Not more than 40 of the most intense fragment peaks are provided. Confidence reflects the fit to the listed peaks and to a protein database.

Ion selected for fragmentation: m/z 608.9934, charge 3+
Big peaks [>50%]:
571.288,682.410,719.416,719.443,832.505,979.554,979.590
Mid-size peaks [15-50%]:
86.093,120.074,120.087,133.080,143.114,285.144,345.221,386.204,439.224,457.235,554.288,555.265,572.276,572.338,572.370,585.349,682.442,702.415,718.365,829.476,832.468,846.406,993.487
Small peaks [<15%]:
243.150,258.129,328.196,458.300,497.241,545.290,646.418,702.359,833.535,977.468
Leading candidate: (cam)-INTANFQFLFNLGLR 75%
Peak labels: y3-NH3 at 328.196, y3 at 345.221, b3 at 386.204, b4-H2O at 439.224, b4 at 457.235, y4 at 458.300, b5 at 571.288, b6 at 718.365, y6 at 719.416, y7 at 832.505, b7 at 846.406, y8 at 979.590, b8 at 993.487

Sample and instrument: Sample conditions: organism: Helicobacter pylori. Cleavage enzyme: trypsin.